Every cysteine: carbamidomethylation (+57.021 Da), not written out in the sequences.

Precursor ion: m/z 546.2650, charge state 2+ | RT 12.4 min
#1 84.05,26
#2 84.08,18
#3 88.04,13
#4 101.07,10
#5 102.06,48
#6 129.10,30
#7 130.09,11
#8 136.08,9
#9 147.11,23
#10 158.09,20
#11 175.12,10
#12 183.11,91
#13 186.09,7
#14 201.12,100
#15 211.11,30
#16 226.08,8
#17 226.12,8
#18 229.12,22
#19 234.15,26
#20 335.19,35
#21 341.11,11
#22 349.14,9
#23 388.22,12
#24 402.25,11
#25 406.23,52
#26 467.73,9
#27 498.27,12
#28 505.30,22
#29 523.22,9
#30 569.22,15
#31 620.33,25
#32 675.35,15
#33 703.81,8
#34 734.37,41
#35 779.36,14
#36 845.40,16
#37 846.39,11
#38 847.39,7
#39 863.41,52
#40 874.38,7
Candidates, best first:
- EVENDVATSK [99%]
Molecular formula: C44H74N12O20; Precursor mass error: +1.1 ppm; Matched intensity: 70%; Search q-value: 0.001; Measured neutral mass: 1090.515 Da
Fragment assignments:
- E-H2O immonium, 84.05
- K-NH3 immonium, 84.08
- D immonium, 88.04
- a(1), 102.06
- y(1)-H2O, 129.10
- y(1)-NH3, 130.09
- y(1), 147.11
- a(2), 201.12
- b(2)-H2O, 211.11
- b(2), 229.12
- y(2), 234.15
- y(3), 335.19
- y(4)-H2O, 388.22
- y(4), 406.23
- y(5), 505.30
- b(5)-H2O, 569.22
- y(6), 620.33
- y(7), 734.37
- y(8)-H2O, 845.40
- y(8)-NH3, 846.39
- y(8), 863.41

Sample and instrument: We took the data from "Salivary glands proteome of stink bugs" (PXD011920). Sample details: material: salivary glands (mature females); extract: soluble protein, trypsin digest. Proteolysis: trypsin. Instrument of acquisition: Q Exactive Plus.